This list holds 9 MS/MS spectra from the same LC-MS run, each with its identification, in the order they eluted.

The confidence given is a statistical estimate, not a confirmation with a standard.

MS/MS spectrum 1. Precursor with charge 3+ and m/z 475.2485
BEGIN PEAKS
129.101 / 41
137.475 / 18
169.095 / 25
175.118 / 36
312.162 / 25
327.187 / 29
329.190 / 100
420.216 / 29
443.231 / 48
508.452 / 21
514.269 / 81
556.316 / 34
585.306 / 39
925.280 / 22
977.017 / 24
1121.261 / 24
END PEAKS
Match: ARKEPAADAANPGR (fairly confident)
Explained intensity: 69% | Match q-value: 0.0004 | Species: Streptomyces coelicolor | Observed mass: 1422.724 Da
Fragment matches:
  175.118 y1
  329.190 y3
  443.231 y4
  514.269 y5
  585.306 y6
  327.187 b6++
  420.216 b8++
  312.162 y3-NH3
  169.095 PA internal

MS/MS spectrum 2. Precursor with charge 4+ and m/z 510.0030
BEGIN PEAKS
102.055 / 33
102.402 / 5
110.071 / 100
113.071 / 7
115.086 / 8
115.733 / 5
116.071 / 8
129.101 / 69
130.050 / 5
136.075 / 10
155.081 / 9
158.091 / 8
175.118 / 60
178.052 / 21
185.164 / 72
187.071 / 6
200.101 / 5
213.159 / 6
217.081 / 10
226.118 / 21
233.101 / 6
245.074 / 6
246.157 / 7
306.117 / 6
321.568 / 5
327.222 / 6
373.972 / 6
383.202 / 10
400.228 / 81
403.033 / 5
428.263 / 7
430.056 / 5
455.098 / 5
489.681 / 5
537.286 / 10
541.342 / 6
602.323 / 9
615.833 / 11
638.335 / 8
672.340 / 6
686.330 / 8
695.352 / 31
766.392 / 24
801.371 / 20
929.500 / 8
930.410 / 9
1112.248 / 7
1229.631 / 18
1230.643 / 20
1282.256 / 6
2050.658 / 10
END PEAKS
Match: LVDEGRITEEEAGTHPQR (fairly confident)
Explained intensity: 58% | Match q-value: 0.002 | Species: Streptomyces coelicolor | Observed mass: 2035.983 Da
Fragment matches:
  175.118 y1
  400.228 y3
  537.286 y4
  638.335 y5
  695.352 y6
  766.392 y7
  213.159 b2
  158.091 y1-NH3
  383.202 y3-NH3
  185.164 a2
  187.071 EG internal
  217.081 DE-CO internal
  226.118 PQ internal
  245.074 DE internal
  102.055 imm. E
  110.071 imm. H

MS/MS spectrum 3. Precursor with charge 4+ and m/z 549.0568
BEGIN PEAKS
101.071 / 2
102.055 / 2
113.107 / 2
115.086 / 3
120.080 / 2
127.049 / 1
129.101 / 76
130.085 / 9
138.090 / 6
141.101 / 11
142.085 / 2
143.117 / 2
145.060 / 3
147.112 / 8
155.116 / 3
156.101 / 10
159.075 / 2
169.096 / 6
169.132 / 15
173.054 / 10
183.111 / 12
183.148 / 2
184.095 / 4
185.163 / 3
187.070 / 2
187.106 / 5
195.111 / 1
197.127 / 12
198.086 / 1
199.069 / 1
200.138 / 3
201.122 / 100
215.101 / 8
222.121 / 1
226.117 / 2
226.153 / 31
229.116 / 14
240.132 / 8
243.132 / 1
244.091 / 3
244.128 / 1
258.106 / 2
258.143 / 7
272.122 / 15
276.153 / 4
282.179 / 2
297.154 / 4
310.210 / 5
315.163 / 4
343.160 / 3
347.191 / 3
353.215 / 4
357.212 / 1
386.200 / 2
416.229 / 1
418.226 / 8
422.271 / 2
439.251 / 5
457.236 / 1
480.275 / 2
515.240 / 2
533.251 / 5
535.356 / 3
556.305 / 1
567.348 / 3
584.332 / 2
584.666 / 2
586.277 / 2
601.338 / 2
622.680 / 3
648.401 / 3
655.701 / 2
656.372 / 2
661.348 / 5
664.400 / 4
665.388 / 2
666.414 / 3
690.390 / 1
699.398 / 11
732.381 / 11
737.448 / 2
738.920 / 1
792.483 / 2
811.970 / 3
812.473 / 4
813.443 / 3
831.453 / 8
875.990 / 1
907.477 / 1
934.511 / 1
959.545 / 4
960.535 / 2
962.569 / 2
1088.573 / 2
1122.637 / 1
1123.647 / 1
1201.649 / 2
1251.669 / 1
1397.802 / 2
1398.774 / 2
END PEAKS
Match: DLVDGAPKPVLEKVAKDAAEK (confident)
Explained intensity: 62% | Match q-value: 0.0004 | Species: Streptomyces coelicolor | Observed mass: 2192.198 Da
Fragment matches:
  147.112 y1
  276.153 y2
  347.191 y3
  418.226 y4
  533.251 y5
  661.348 y6
  732.381 y7
  831.453 y8
  416.229 y8++
  959.545 y9
  480.275 y9++
  601.338 y11++
  1397.802 y13
  699.398 y13++
  811.970 y15++
  875.990 y17++
  584.332 y17+++
  622.680 y18+++
  655.701 y19+++
  229.116 b2
  129.101 y1-H2O
  130.085 y1-NH3
  258.143 y2-H2O
  515.240 y5-H2O
  813.443 y8-H2O
  690.390 y13-H2O++
  201.122 a2
  226.117 GAP internal
  244.091 DGA internal
  258.106 DAA internal
  272.122 VDG internal
  310.210 PVL internal
  315.163 AKD internal
  343.160 VDGA internal
  357.212 EKV internal
  386.200 AKDA internal
  422.271 PKPV internal
  439.251 PVLE internal
  535.356 PKPVL internal
  567.348 PVLEK internal
  664.400 PKPVLE internal
  666.414 PVLEKV internal
  102.055 imm. E
  584.666 y17+++ M+1
  812.473 y15++ M+1

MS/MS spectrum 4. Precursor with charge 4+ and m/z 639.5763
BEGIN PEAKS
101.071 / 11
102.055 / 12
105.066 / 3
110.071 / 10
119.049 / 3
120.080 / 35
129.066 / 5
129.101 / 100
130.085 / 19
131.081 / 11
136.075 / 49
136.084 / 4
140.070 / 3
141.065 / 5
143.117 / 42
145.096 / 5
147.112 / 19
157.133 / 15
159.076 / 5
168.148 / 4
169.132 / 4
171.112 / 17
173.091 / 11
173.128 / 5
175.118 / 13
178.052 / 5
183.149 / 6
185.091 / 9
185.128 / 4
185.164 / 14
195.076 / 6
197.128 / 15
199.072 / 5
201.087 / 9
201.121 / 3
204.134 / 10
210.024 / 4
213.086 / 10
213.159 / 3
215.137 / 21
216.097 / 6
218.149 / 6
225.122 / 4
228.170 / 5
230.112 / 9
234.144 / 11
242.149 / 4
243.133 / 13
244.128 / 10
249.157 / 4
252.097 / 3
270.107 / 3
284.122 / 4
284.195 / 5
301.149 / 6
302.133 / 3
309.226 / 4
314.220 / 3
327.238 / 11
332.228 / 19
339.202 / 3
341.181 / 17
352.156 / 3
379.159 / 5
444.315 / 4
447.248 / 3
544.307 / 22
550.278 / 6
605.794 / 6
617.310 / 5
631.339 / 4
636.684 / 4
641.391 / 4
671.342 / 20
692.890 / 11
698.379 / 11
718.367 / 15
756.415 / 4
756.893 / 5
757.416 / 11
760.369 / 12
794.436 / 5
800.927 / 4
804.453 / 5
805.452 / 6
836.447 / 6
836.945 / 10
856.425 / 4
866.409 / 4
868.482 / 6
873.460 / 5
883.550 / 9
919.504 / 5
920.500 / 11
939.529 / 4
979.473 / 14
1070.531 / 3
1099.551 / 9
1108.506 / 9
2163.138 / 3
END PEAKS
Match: VKVVSQYLTQTAEEGGFSSPDKGK (confident)
Explained intensity: 43% | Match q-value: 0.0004 | Observed mass: 2554.276 Da
Fragment matches:
  147.112 y1
  204.134 y2
  332.228 y3
  447.248 y4
  544.307 y5
  631.339 y6
  718.367 y7
  979.473 y10
  1108.506 y11
  228.170 b2
  327.238 b3
  641.391 b6
  804.453 b7
  129.101 y1-H2O
  130.085 y1-NH3
  309.226 b3-H2O
  836.945 b16-H2O++
  284.122 TAE-H2O internal
  301.149 QTA internal
  302.133 TAE internal
  341.181 PDK internal
  379.159 SQY internal
  101.071 imm. Q
  102.055 imm. E
  120.080 imm. F
  136.075 imm. Y

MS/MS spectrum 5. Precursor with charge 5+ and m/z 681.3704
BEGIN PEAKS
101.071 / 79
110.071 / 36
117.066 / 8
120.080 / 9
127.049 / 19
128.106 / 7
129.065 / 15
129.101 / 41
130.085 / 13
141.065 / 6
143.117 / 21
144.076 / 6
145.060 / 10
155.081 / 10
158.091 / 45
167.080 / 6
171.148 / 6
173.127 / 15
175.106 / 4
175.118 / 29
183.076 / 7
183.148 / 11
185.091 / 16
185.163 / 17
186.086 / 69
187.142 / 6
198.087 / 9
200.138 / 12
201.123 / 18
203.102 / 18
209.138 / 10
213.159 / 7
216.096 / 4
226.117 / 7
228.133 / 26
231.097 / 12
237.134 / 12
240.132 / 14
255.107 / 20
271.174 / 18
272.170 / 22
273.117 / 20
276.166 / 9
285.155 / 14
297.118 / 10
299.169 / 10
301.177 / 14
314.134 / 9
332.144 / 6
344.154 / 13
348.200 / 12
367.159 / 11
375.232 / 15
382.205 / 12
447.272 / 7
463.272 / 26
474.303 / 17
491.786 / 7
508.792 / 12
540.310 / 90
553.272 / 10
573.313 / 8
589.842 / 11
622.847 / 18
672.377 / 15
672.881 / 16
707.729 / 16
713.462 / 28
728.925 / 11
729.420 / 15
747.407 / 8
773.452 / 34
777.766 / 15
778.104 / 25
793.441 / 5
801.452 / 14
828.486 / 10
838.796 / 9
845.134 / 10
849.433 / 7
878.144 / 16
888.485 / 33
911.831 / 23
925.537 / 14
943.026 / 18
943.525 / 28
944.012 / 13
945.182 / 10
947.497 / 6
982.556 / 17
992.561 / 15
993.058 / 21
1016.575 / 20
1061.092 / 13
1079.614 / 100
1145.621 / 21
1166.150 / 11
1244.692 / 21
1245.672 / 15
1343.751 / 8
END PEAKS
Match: GSQAGGIVTTEAPIHVSNVQLVVEKDGNKVVTR (confident)
Explained intensity: 53% | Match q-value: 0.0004 | Species: Streptomyces coelicolor | Observed mass: 3401.816 Da
Fragment matches:
  175.118 y1
  276.166 y2
  375.232 y3
  474.303 y4
  773.452 y7
  888.485 y8
  1016.575 y9
  508.792 y9++
  1145.621 y10
  573.313 y10++
  1244.692 y11
  622.847 y11++
  1343.751 y12
  672.377 y12++
  728.925 y13++
  943.026 y17++
  992.561 y18++
  1061.092 y19++
  707.729 y19+++
  1166.150 y21++
  777.766 y21+++
  801.452 y22+++
  878.144 y24+++
  911.831 y25+++
  982.556 y27+++
  145.060 b2
  273.117 b3
  344.154 b4
  158.091 y1-NH3
  127.049 b2-H2O
  255.107 b3-H2O
  553.272 b7-H2O
  117.066 a2
  186.086 AGG internal
  228.133 GGI internal
  299.169 AGGI internal
  314.134 TTE-H2O internal
  332.144 TTE internal
  348.200 PIH internal
  447.272 PIHV internal
  101.071 imm. Q
  110.071 imm. H
  672.881 y12++ M+1
  778.104 y21+++ M+1
  943.525 y17++ M+1
  993.058 y18++ M+1

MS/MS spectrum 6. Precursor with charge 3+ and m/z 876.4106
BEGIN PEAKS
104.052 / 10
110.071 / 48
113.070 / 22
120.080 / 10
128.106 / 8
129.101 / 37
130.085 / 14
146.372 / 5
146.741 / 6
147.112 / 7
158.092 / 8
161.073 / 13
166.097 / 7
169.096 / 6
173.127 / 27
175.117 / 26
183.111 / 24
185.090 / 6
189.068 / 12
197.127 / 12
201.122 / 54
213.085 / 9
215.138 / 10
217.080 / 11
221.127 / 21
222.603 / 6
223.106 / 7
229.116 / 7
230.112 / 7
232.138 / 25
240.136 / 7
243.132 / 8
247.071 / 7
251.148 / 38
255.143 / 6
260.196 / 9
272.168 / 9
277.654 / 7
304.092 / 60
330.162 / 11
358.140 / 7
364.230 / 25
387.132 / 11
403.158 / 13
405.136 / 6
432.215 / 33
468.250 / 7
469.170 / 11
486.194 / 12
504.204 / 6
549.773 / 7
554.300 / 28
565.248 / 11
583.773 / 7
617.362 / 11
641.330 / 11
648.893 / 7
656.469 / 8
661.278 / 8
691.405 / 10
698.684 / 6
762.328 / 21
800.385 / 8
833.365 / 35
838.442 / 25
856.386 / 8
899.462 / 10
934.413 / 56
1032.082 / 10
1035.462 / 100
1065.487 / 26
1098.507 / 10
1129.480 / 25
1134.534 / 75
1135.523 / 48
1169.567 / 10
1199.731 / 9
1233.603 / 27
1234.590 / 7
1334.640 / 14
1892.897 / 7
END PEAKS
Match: LHILDVM[+15.9949]MEAIDTPDEM[+15.9949]SPNAPR (fairly confident)
Explained intensity: 25% | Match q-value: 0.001 | Species: Streptomyces coelicolor | Observed mass: 2626.210 Da
Fragment matches:
  175.117 y1
  272.168 y2
  554.300 y5
  277.654 y5++
  641.330 y6
  1129.480 y10
  565.248 y10++
  251.148 b2
  364.230 b3
  691.405 b6
  838.442 b7
  1098.507 b9
  549.773 b9++
  1169.567 b10
  158.092 y1-NH3
  255.143 y2-NH3
  1065.487 y10-CH4SO
  330.162 IDT internal
  104.052 imm. M
  110.071 imm. H
Apparently also in the isolation window: GMDITVVTTATNDAEGR [z=2] - b2 189.068, y2 232.138, b3 304.092, y4 432.215, y7 762.328, y8 833.365, y9 934.413, y10 1035.462, y11 1134.534, y12 1233.603, y13 1334.640

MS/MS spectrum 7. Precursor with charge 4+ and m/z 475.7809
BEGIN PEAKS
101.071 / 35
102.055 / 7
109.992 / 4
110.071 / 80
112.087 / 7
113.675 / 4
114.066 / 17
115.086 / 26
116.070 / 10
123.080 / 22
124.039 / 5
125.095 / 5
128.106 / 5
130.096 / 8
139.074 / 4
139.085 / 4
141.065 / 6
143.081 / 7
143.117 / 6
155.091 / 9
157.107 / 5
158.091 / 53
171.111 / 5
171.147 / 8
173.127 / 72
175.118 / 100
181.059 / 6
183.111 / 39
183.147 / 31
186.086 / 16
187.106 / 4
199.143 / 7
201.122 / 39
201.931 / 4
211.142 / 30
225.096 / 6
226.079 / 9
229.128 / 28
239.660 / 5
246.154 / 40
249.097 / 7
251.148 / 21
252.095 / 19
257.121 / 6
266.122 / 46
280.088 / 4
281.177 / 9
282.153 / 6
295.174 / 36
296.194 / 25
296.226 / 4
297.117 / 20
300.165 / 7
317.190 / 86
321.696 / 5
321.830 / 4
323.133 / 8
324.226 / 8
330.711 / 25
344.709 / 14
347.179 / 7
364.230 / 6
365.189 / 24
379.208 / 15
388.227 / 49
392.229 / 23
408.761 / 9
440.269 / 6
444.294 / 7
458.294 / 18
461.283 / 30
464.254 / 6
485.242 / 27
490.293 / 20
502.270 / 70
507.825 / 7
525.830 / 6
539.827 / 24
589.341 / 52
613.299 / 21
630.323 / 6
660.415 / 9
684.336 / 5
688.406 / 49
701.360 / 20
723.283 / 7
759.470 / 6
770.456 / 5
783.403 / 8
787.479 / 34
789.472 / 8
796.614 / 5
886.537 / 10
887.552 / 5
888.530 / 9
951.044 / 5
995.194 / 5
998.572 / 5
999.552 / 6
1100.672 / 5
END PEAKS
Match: ISIPLIHQVVVAQNAAAR (confident)
Explained intensity: 69% | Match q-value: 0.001 | Species: Streptomyces coelicolor | Observed mass: 1899.094 Da
Fragment matches:
  175.118 y1
  246.154 y2
  317.190 y3
  388.227 y4
  502.270 y5
  630.323 y6
  701.360 y7
  998.572 y10
  201.122 b2
  1100.672 b10
  157.107 y1-H2O
  158.091 y1-NH3
  229.128 y2-NH3
  300.165 y3-NH3
  485.242 y5-NH3
  613.299 y6-NH3
  684.336 y7-NH3
  783.403 y8-NH3
  183.111 b2-H2O
  296.194 b3-H2O
  173.127 a2
  115.086 AA-CO internal
  143.081 AA internal
  143.117 VA-CO internal
  171.111 VA internal
  171.147 VV-CO internal
  183.147 IP-CO internal
  186.086 NA internal
  199.143 VV internal
  211.142 IP internal
  251.148 IH internal
  257.121 NAA internal
  266.122 HQ internal
  324.226 IPL internal
  364.230 LIH internal
  365.189 HQV internal
  379.208 IHQ internal
  461.283 PLIH internal
  464.254 HQVV internal
  589.341 PLIHQ internal
  688.406 PLIHQV internal
  101.071 imm. Q
  110.071 imm. H
  112.087 imm. R-NH3

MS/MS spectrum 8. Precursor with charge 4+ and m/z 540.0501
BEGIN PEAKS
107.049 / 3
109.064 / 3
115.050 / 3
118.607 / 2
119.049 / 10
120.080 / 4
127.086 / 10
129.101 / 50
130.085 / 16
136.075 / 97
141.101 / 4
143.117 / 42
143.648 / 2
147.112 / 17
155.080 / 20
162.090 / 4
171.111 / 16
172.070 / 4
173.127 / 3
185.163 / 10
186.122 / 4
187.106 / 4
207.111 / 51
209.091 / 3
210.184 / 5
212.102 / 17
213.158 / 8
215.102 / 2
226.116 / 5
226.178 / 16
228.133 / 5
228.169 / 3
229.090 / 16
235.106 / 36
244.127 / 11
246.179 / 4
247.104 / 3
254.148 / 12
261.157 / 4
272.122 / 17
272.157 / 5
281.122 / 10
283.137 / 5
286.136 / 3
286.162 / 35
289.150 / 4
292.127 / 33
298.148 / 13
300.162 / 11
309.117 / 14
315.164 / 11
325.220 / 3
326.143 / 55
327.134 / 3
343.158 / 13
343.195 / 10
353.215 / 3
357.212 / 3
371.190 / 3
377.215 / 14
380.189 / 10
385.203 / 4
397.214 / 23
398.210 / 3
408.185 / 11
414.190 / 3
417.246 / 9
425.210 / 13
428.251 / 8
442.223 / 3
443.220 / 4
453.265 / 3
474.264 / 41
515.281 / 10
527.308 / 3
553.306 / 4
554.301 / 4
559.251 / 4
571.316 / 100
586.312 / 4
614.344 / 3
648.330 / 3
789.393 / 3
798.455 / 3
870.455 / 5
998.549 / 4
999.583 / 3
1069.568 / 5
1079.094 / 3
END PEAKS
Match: YAGIGDVIVATVKDAIPGGNVK (fairly confident)
Explained intensity: 75% | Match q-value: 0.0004 | Species: Streptomyces coelicolor | Observed mass: 2156.171 Da
Fragment matches:
  147.112 y1
  246.179 y2
  417.246 y4
  474.264 y5
  571.316 y6
  286.162 y6++
  870.455 y9
  998.549 y10
  235.106 b2
  292.127 b3
  129.101 y1-H2O
  130.085 y1-NH3
  228.169 y2-H2O
  343.195 y3-NH3
  559.251 b6-H2O
  207.111 a2
  1079.094 precursor++
  115.050 GG internal
  127.086 PG-CO internal
  143.117 GI-CO internal
  155.080 PG internal
  171.111 GI internal
  172.070 GN internal
  185.163 VI-CO internal
  187.106 DV-CO internal
  212.102 PGG internal
  213.158 VI internal
  215.102 DV internal
  228.133 GIG internal
  229.090 GGN internal
  244.127 KD internal
  254.148 VAT-H2O internal
  272.122 GDV internal
  272.157 VAT internal
  286.136 IGD internal
  315.164 KDA internal
  326.143 PGGN internal
  343.158 GIGD internal
  385.203 IGDV internal
  425.210 PGGNV internal
  136.075 imm. Y

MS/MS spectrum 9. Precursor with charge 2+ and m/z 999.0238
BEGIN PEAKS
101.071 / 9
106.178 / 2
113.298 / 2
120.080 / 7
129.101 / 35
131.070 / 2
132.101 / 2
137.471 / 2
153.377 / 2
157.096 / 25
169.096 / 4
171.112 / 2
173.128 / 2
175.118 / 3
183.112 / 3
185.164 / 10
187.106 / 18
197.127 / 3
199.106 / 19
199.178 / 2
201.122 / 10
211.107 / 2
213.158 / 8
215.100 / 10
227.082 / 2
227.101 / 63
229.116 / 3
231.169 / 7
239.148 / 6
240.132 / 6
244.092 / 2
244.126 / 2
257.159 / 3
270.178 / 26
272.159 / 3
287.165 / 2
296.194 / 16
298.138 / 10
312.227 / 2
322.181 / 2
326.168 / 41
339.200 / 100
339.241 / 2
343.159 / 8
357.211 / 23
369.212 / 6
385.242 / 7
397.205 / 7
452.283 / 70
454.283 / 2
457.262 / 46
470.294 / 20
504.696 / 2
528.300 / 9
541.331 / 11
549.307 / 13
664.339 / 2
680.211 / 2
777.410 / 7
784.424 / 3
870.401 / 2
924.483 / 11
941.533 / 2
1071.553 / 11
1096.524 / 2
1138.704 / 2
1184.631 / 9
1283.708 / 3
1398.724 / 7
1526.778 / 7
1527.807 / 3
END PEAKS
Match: DVQKQDVLFFIDNIFR (confident)
Explained intensity: 16% | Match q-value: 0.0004 | Species: Streptomyces coelicolor | Observed mass: 1996.033 Da
Fragment matches:
  175.118 y1
  322.181 y2
  549.307 y4
  664.339 y5
  777.410 y6
  924.483 y7
  1071.553 y8
  1184.631 y9
  1283.708 y10
  1398.724 y11
  1526.778 y12
  215.100 b2
  343.159 b3
  187.106 a2
  101.071 imm. Q
  120.080 imm. F

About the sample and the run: Sample from Streptomyces coelicolor A3(2). The study tests whether the antibiotic-responsive transcription factor WblC (WhiB7) changes the protein composition of ribosomes during tetracycline stress in Streptomyces coelicolor. 70S ribosome fractions from untreated wild type, tetracycline-treated wild type and tetracycline-treated ΔwblC cells were compared by label-free quantitative proteomics. Sample details: strain: A3(2); material: 70S ribosome fraction; genotype: wblC deletion mutant; treatment: tetracycline; dose: 0.25 µg/ml; time: 2 h. Enzyme: trypsin. Mass spectrometer Q Exactive, fragmentation HCD.